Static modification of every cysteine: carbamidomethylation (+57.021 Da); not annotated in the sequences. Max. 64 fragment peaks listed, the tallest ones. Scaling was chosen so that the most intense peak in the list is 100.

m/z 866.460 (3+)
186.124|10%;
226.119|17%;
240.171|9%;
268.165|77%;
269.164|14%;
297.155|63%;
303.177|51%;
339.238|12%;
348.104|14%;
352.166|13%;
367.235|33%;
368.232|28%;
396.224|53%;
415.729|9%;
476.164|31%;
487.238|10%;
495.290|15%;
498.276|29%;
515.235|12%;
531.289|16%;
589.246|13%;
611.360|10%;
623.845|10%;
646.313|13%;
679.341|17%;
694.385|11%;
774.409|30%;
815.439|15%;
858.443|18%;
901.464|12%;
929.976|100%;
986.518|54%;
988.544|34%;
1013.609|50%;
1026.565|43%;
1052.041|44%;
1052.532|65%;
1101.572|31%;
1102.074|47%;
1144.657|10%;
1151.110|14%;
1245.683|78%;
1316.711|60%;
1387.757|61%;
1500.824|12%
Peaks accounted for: [(303.177, "y(3) +AGR"), (531.289, "y(5) +LD"), (646.313, "y(6) +D"), (774.409, "y(7) +K"), (988.544, "y(9) +TI"), (1245.683, "y(12) +GTV"), (1316.711, "y(13) +A"), (1387.757, "y(14) +A"), (694.385, "y(14)++"), (1500.824, "y(15) +I"), (815.439, "y(16)++ +E"), (901.464, "y(18)++ +GD"), (929.976, "y(19)++ +G"), (986.518, "y(20)++ +L"), (1052.041, "y(21)++ +M"), (1101.572, "y(22)++ +V"), (1151.110, "y(23)++ +V"), (226.119, "b(3) +GAP"), (297.155, "b(4) +A"), (396.224, "b(5) +V"), (495.290, "b(6) +V"), (268.165, "int(PAV)"), (367.235, "int(PAVV)"), (498.276, "int(PAVVM)"), (611.360, "int(PAVVML)"), (1102.074, "y(22)++ 13C")]
Candidate sequences:
#1 GAPAVVMLGGDEIAAGTVTIKDLDAGR (99%)
Modified residues: none
Molecular formula: C111H189N31O38S
Calculated mass: 2596.3531 Da
Share of listed intensity explained: 72%
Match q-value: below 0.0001
Source protein: Histidine--tRNA ligase (hisS, Q9A2P3)
Protein positions: 432-458
Observed mass: 2596.358 Da

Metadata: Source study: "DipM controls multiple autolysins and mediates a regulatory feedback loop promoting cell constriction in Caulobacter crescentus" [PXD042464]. Sample source (organism): Caulobacter vibrioides. Proteins were subjected to digestion with trypsin. For these measurements the instrument was Q Exactive Plus and fragmentation was done by HCD.